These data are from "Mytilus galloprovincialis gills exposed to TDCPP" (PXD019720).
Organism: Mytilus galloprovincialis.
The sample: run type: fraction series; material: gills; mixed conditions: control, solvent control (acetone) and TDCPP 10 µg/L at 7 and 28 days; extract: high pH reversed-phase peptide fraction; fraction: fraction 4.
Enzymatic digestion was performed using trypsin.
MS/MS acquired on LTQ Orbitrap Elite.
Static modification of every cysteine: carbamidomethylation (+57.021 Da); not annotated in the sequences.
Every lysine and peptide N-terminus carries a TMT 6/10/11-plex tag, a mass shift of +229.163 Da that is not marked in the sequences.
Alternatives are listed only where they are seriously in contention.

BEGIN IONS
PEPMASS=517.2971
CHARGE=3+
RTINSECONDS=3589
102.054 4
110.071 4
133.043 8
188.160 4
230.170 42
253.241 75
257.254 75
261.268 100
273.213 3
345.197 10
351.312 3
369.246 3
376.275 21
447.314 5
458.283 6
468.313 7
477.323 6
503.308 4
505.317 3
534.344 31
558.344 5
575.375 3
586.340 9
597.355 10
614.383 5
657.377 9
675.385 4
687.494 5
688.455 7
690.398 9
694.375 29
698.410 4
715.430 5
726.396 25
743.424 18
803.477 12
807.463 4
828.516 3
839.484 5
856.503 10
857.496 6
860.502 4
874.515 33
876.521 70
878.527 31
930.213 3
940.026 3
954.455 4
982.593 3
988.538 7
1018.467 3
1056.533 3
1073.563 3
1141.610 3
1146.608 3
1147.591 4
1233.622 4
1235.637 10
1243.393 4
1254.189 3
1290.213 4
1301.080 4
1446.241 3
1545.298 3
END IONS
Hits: {"RVEEICGTK": "confident, 99%"}
Formula: C60[13C]8H118N16[15N]2O20S
Bonds covered: 6 of 8
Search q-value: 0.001
Protein: UDP-glucose 4-epimerase (MGAL_10B002216, A0A8B6EYS4)
Residues: 74-82
Measured neutral mass: 1548.869 Da
Peak assignments: 230.170 = intact tag, 534.344 = y3, 694.375 = y4, 726.396 = b4-NH3, 376.275 = y1, 743.424 = b4, 597.355 = b3-NH3, 856.503 = b5, 133.043 = immonium C(cam), 468.313 = b2-NH3, 477.323 = y2, 839.484 = b5-NH3, 715.430 = a4, 614.383 = b3, 102.054 = immonium E, 807.463 = y5, 1147.591 = y8-NH3, 1146.608 = y8-H2O, 1073.563 = b7, 1056.533 = b7-NH3, 828.516 = a5